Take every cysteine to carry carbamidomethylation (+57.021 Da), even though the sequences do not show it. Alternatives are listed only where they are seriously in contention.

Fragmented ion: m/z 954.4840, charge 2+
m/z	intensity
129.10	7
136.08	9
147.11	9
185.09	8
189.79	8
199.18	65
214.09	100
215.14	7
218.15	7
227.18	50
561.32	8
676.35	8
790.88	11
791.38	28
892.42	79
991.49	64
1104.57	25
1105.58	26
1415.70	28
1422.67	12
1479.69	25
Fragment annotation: 147.11 -> y(1) +K, 218.15 -> y(2) +A, 561.32 -> y(5) +ETL, 676.35 -> y(6) +D, 791.38 -> y(7) +D, 892.42 -> y(8) +T, 991.49 -> y(9) +V, 1104.57 -> y(10) +I, 1422.67 -> y(14), 1479.69 -> y(15) +G, 790.88 -> y(16)++ +T, 227.18 -> b(2) +II, 129.10 -> y(1)-H2O, 1415.70 -> y(15)-CH4SO, 199.18 -> a(2), 215.14 -> internal IT, 1105.58 -> y(10) M+1
Match: IITTGGGGM(+15.99)IVTDDETLAK
Estimated confidence: firm
Modified residues: oxidation on M9 | Molecular formula: C80H138N20O31S | Theoretical neutral mass: 1906.9558 Da | Cleavages seen: 12 of 18 | Neutral mass: 1906.953 Da | Stretches of unproven order: G6-M9, E15-L17

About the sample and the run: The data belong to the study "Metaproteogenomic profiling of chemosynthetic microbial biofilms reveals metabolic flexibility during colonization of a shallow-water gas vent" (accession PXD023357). Conditions of this sample: organism: microbial mat metagenome (Epsilon- and Gammaproteobacteria); material: filamentous microbial biofilm; setting: shallow-water marine gas vent, about 3 m depth; extract: total protein, Laemmli buffer and urea, in-gel trypsin digest; method: label-free nanoLC-MS/MS, C18, Q Exactive HF, data-dependent acquisition. Digest: trypsin.